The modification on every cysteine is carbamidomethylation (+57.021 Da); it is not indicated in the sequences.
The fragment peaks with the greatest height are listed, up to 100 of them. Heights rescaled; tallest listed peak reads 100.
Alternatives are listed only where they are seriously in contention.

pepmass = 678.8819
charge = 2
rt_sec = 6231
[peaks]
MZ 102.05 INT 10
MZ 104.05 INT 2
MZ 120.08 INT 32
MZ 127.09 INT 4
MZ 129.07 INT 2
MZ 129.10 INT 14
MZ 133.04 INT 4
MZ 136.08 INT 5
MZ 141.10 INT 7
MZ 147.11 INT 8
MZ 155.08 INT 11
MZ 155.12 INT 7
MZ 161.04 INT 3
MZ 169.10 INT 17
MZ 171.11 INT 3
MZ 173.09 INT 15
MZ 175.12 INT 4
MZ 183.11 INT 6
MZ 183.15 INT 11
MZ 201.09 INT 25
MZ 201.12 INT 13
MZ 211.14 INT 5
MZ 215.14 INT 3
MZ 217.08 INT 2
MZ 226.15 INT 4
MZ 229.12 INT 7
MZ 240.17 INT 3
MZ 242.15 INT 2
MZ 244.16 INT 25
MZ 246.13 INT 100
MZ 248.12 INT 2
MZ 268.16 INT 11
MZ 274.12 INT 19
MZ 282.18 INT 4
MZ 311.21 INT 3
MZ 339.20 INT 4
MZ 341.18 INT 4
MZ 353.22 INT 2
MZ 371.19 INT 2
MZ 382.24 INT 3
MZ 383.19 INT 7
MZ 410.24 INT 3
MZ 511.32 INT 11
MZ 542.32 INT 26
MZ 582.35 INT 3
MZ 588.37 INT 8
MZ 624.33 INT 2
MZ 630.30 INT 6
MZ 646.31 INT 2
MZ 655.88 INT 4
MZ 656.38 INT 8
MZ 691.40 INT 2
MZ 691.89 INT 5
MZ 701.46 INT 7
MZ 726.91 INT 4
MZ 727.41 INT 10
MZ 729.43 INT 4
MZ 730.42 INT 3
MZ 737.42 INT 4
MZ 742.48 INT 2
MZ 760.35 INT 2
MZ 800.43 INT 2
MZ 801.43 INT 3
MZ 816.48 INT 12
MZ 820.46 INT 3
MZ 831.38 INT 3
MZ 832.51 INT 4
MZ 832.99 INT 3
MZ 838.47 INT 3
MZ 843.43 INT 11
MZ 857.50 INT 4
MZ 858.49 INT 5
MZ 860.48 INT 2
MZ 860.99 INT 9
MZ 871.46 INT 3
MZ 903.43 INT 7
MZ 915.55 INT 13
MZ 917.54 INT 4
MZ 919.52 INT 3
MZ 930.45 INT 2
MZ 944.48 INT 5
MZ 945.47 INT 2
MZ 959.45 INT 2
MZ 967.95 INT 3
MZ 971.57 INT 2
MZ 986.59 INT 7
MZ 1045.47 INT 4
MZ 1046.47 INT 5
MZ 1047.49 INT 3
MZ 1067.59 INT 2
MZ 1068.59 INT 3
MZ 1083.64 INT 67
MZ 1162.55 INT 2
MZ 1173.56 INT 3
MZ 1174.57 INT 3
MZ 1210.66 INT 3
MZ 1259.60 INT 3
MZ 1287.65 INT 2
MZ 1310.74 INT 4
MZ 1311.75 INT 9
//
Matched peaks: y1 +K (147.11), y6 (588.37), y7 +I (701.46), y8 +D (816.48), y9 +V (915.55), y10 +A (986.59), y11 +P (1083.64), y11++ (542.32), b2 +CI (274.12), y1-H2O (129.10), a1 (133.04), a2 (246.13), internal IGA (242.15), internal PAV (268.16), internal IPA (282.18), internal PAVD (383.19)
Proposed sequence: CIPAVDIGALTVK, weak / CIPAVDLGALTVK, weak
Looks chimeric with: AEIGPIAAPDKIQFAPGLPK (3+, m/z 678.38): b2 (201.09), y2 (244.16), y5 (511.32), y7 (729.43), b9 (820.46), y12 (1310.74)

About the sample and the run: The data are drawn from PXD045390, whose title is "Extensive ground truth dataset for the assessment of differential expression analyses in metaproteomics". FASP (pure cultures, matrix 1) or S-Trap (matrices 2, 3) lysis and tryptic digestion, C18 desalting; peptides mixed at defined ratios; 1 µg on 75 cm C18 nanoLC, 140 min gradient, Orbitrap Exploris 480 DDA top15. The protease used was trypsin. Data were collected with HCD fragmentation on Orbitrap Exploris 480.